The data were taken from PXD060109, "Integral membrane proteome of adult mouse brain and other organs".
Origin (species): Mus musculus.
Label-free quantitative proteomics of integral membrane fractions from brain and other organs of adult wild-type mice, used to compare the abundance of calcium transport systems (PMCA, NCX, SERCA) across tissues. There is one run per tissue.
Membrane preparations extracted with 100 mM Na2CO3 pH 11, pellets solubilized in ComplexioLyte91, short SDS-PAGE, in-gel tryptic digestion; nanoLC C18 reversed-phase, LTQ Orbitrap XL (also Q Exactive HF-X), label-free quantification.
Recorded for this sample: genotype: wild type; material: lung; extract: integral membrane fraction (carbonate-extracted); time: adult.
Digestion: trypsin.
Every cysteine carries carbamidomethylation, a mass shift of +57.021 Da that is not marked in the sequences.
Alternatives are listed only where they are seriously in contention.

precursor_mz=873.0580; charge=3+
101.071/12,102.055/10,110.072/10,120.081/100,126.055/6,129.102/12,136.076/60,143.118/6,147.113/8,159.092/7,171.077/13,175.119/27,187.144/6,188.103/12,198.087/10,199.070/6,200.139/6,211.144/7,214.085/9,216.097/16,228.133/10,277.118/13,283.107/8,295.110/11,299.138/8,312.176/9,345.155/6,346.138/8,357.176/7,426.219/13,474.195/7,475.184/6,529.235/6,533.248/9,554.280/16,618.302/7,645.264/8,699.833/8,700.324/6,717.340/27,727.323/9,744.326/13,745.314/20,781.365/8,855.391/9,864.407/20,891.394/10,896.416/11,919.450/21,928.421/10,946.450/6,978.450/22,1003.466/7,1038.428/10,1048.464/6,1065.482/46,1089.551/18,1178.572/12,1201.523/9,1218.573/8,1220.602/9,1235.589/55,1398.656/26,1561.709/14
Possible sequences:
1. QSFEGNVFM[Oxidation]YYGLSNFYQNHR 0.99
PTMs: oxidation on M9 | Monoisotopic mass: 2616.1492 Da | Mass error: +1.1 ppm | Intensity explained: 79% | From protein: Cell cycle control protein 50A (Tmem30a, Q8VEK0) | Protein positions: 112-132 | Observed mass: 2616.152 Da | Order not fixed by the main ion series: Q1-S2, F3-V7, F8-M9
Assignments: F immonium (120.081) | Y immonium (136.076) | y_10 (1235.589) | y_8 (1065.482) | y_5 (717.340) | y_1 (175.119) | y_11 (1398.656) | y_7 (978.450) | y_6 (864.407) | b_7-NH3 (745.314) | y_4 (554.280) | b_2 (216.097) | y_12 (1561.709) | b_7-H2O (744.326) | internal FE (277.118) | y_3 (426.219) | y_9 (1178.572) | a_1 (101.071) | a_2 (188.103) | internal FM[Oxidation] (295.110) | y_14-CH4SO++ (896.416) | y_14++ (928.421) | H immonium (110.072) | b_8-H2O (891.394) | b_9-H2O (1038.428) | E immonium (102.055) | b_2-H2O (198.087) | y_2 (312.176) | y_19++ (1201.523) | y_8++ (533.248) | b_6-H2O (645.264) | y_10-NH3 (1218.573) | y_11++ (699.833) | b_3-NH3 (346.138) | y_12++ (781.365) | b_4-H2O (474.195) | y_10++ (618.302) | b_4-NH3 (475.184) | y_5-NH3 (700.324) | b_3-H2O (345.155) | y_8-NH3 (1048.464) | b_2-NH3 (199.070)